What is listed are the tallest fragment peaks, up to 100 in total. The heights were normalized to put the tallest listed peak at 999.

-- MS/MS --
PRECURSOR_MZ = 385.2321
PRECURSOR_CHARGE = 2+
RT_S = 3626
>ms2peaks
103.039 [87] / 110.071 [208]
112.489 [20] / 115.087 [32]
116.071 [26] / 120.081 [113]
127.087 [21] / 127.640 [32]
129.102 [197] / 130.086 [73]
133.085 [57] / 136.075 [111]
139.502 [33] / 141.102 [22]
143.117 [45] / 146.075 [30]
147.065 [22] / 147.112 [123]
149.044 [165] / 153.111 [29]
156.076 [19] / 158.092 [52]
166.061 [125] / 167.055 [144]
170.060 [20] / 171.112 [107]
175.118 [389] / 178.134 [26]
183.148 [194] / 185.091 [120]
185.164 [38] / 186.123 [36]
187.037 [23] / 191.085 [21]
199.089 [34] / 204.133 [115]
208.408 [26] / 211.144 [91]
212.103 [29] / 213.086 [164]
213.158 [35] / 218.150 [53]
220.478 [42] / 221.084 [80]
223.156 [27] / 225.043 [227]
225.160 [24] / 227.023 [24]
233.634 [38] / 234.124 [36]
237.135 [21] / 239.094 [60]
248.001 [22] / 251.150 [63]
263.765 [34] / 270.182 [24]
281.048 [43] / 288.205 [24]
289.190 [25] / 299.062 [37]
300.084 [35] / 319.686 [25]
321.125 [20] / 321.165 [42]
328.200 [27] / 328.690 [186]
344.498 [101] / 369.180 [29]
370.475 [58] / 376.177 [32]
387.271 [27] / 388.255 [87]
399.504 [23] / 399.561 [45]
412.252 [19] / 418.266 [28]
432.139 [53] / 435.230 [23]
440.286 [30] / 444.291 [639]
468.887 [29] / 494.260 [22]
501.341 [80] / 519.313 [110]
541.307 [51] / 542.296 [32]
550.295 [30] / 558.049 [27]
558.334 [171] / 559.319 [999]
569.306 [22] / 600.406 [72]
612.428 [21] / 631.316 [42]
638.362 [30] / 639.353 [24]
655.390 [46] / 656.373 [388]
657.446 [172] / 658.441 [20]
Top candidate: IHTTIGK
P(correct): 0.95
Also possible: none
Modifications: none
Molecular formula: C34H60N10O10
Calculated mass: 768.4494 Da
Share of listed intensity explained: 20%
Backbone bonds with an ion: 5 of 6
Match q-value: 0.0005
Neutral mass: 768.450 Da
Fragment assignments: 147.112: y1 +K, 204.133: y2 +G, 418.266: y4 +TI, 519.313: y5 +T, 656.373: y6 +H, 328.690: y6 2+, 251.150: b2 +IH, 129.102: y1-H2O, 130.086: y1-NH3, 186.123: y2-H2O, 638.362: y6-H2O, 319.686: y6-H2O 2+, 435.230: b4-H2O, 223.156: a2, 110.071: Imm-H

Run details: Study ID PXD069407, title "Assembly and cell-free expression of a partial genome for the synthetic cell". Sample conditions: material: cell-free expression reaction (PURE system); time: 16 h at 37 °C; extract: tryptic digest. The digest was prepared with trypsin. Spectra from Q Exactive.